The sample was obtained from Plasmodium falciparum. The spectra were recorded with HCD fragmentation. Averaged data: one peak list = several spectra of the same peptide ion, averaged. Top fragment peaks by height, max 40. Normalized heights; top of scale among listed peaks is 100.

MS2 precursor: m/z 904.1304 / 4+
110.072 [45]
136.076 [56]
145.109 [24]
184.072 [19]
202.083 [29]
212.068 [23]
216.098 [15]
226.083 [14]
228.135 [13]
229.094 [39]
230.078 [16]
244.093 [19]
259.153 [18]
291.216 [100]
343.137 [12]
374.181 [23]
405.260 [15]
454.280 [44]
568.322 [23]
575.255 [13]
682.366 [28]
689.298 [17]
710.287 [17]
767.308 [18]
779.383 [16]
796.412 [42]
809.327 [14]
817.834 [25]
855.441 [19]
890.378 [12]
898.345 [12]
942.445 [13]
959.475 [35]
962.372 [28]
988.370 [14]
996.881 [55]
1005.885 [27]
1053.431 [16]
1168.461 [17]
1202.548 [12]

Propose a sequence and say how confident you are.
(itraq4)-NDSNNSNYDHNNTC(cam)ESINSSNEYNNNYK(itraq4), probability 99%

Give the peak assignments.
291.22 = y1+, 454.28 = y2+, 568.32 = y3+, 682.37 = y4+, 796.41 = y5+, 959.48 = y6+, 1202.55 = y8+, 259.15 = b1+, 374.18 = b2+, 575.26 = b4+, 689.30 = b5+, 890.38 = b7+, 1053.43 = b8+, 1168.46 = b9+, 710.29 = b11++, 767.31 = b12++, 817.83 = b13++, 962.37 = b15++, 1005.89 = b16++, 779.38 = y5-NH3+, 942.45 = y6-NH3+, 809.33 = b13-NH3++, 996.88 = b16-H2O++, 184.07 = int SN-H2O, 202.08 = int SN, 216.10 = int NT, 226.08 = int NE-H2O, 228.14 = int IN, 229.09 = int NN, 244.09 = int NE, 343.14 = int NNN, 110.07 = imm. H, 136.08 = imm. Y, 145.11 = whole tag

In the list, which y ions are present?
y1, y2, y3, y4, y5, y6 and y8.

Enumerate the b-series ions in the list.
b1, b2, b4, b5, b7, b8, b9, b11, b12, b13, b15 and b16.

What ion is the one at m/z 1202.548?
m/z 1202.548: y8+, the last 8 residues (NEYNNNYK), charge 1+.